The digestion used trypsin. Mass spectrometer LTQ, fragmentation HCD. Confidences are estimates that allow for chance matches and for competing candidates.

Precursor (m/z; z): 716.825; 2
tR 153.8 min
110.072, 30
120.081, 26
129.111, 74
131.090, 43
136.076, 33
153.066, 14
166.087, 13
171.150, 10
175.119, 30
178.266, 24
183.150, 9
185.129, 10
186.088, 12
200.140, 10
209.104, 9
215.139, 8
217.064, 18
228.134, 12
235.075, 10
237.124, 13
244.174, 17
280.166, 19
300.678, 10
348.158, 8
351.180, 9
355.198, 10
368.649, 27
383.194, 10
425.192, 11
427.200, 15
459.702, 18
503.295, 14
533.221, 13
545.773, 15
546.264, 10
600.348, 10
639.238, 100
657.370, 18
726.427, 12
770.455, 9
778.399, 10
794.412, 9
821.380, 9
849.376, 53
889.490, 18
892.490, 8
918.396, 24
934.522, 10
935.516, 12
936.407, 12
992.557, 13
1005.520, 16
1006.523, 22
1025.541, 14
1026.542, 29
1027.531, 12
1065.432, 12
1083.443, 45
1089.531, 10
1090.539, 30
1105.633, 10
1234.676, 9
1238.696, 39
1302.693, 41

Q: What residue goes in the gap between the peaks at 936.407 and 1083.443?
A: Between the peaks lies a gap of 147.036, matching methionine (M) with oxidation, for which the residue mass is 147.035.

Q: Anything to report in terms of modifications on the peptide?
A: Yes. Modification list: oxidation on M10.

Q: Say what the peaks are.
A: 166.087 [y1 +F], 237.124 [y2 +A], 794.412 [y7], 209.104 [b2 +HA], 639.238 [b6], 368.649 [b7^2+ +P], 849.376 [b8 +L], 425.192 [b8^2+], 936.407 [b9 +S], 1083.443 [b10 +M(+15.99)], 918.396 [b9-H2O], 459.702 [b9-H2O^2+], 1065.432 [b10-H2O], 533.221 [b10-H2O^2+], 821.380 [a8], 348.158 [internal LSM(+15.99)], 110.072 [imm H], 120.081 [imm F]

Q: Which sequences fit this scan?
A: HADDAEPLSM(+15.99)LAF
Chance of being right: 99%